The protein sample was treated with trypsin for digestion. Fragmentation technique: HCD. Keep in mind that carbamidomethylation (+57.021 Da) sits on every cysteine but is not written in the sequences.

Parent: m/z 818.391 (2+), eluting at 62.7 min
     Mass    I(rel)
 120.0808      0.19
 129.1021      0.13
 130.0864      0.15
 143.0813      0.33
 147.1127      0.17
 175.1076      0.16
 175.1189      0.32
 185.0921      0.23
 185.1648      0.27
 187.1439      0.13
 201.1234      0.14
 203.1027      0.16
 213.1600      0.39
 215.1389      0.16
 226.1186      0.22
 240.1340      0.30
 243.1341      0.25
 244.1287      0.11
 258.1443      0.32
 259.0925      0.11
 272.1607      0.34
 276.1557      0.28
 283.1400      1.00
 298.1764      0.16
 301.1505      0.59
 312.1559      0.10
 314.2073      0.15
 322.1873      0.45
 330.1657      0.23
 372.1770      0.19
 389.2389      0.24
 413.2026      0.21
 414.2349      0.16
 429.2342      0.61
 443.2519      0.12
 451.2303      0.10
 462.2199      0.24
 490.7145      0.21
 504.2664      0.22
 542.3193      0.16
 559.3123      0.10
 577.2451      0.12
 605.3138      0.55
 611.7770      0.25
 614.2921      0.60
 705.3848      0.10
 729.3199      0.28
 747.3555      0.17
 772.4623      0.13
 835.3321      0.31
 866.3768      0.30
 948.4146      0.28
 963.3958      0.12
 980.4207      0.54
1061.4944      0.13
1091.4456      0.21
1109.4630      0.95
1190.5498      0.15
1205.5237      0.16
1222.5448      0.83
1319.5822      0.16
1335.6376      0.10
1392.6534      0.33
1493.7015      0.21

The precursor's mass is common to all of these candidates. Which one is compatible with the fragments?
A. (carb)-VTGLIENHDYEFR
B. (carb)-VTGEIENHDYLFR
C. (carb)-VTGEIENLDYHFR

Option: A; peptide: (carb)-VTGLIENHDYEFR. How many b and y ions match? 19 for A, 10 for B and 9 for C.

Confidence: high, 99%
Explained peaks:
y1	175.1189
y2	322.1873
y3	451.2303
y4	614.2921
y5	729.3199
y6	866.3768
y7	980.4207
y7++	490.7145
y8	1109.4630
y9	1222.5448
y9++	611.7770
y10	1335.6376
y11	1392.6534
y12	1493.7015
y12++	747.3555
b1	143.0813
b2	244.1287
b3	301.1505
b4	414.2349
y7-NH3	963.3958
y8-H2O	1091.4456
y9-NH3	1205.5237
b2-H2O	226.1186
b3-H2O	283.1400
internal IE-CO	215.1389
internal IE	243.1341
internal TGL	272.1607
immonium F	120.0808